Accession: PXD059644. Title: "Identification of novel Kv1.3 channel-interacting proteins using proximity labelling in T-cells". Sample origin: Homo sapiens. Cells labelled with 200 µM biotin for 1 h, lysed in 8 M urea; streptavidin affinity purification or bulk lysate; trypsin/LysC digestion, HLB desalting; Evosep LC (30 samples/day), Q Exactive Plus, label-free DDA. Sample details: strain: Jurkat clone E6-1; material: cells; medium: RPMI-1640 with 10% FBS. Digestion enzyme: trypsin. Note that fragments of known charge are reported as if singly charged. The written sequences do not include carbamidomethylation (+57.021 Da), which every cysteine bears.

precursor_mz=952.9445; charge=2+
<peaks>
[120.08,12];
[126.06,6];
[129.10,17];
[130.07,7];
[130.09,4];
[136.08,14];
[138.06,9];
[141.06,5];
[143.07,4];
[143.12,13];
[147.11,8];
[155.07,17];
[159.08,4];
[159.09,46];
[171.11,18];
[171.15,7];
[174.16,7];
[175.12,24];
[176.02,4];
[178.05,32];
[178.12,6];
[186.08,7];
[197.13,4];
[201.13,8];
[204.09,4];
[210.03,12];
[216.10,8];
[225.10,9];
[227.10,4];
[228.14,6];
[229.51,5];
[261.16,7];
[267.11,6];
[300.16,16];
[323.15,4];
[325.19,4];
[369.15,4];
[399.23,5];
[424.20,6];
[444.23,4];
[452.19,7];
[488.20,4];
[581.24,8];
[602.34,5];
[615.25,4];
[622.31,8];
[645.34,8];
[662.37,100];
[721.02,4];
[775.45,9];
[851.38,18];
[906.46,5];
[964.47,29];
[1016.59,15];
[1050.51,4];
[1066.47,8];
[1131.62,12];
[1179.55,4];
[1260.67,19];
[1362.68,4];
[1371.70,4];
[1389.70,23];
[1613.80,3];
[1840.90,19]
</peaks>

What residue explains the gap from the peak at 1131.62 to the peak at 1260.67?
The gap comes to 129.05. The residue that fits is glutamate (E), residue mass 129.04.

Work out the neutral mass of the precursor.
By the relation M = (m/z − 1.00728) × 2, M is 1903.874 Da.

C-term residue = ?
Arginine, R.

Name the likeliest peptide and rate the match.
SGM[Oxidation]SHEEDQLIPNLYR
Confidence: near certain
Next best: none in contention

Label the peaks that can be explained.
136.08  imm(Y)
175.12  y1
325.19  int IPN
452.19  b5-64
622.31  y10-17^2
645.34  y5-17
662.37  y5
775.45  y6
1016.59  y8
1131.62  y9
1260.67  y10
1371.70  y11-18
1389.70  y11
1613.80  y13

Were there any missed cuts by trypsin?
None.